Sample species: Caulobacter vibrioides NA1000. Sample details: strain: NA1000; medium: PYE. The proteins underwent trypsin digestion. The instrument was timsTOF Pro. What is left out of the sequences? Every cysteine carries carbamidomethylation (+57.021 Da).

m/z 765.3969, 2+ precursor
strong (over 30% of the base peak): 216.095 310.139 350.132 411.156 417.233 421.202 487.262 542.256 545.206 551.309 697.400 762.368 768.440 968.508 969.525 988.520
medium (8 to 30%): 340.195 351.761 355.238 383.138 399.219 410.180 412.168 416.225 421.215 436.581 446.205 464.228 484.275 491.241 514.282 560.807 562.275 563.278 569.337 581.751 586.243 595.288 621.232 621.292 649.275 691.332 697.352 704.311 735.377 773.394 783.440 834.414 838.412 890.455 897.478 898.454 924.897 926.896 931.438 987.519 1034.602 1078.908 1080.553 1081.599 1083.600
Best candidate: YADVLAEAPIAPGSR (confidence 99%)
Modified residues: none
Elemental formula: C68H108N18O22
Calculated monoisotopic mass: 1528.7886 Da
Mass error: -6.1 ppm
Bond coverage: 8 of 14
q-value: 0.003
Cleavage: one end was not made by the enzyme
Order not fixed by the main ion series: Y1-D3, P9-I10, P12-R15
Assignments:
340.20 → y7-H2O(2+)
350.13 → b3
416.23 → y4
487.26 → y5
697.40 → y7
762.37 → b7
768.44 → y8
897.48 → y9
968.51 → y10
1081.60 → y11